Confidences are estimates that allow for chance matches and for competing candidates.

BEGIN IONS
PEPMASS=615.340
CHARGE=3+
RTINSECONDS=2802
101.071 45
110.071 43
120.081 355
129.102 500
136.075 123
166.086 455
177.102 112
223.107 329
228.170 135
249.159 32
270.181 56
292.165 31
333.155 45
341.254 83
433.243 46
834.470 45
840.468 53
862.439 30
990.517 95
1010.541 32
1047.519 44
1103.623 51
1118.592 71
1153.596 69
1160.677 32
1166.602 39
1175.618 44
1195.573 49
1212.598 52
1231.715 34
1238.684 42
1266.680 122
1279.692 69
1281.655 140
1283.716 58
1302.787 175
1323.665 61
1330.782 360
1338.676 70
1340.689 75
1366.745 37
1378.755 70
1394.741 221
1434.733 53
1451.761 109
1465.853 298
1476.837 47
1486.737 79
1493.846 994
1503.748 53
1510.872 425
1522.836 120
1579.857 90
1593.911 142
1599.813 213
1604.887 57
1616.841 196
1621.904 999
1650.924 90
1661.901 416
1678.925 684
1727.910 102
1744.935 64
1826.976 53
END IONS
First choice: VKIYKSDGIRGLYQGF
Posterior probability: 99%
Close rivals: n/a
Modifications: none | Formula: C86H134N22O23 | Share of listed intensity explained: 69% | Bond coverage: 11 of 15 | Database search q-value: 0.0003 | Source protein: ADP/ATP translocase 2 (SLC25A5, Q8SQH5) | Protein positions: 162-177 | Taxon: Bos taurus | Observed mass: 1842.998 Da
Peak labels: 101.071 [imm Q], 120.081 [imm F], 136.075 [imm Y], 166.086 [y1], 223.107 [y2], 228.170 [b2], 292.165 [internal-YK], 333.155 [y3-H2O], 341.254 [b3], 834.470 [b7], 1010.541 [y9], 1160.677 [b10], 1195.573 [y11-NH3], 1212.598 [y11], 1302.787 [a12], 1323.665 [y12-NH3], 1330.782 [b12], 1340.689 [y12], 1465.853 [a13], 1486.737 [y13-NH3], 1493.846 [b13], 1503.748 [y13], 1593.911 [a14], 1599.813 [y14-NH3], 1604.887 [b14-NH3], 1616.841 [y14], 1621.904 [b14], 1650.924 [a15], 1661.901 [b15-NH3], 1678.925 [b15], 1727.910 [y15-NH3], 1744.935 [y15]

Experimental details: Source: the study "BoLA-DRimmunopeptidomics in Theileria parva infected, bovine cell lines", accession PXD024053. The sample was prepared from Bos taurus. Undigested sample; no protease applied.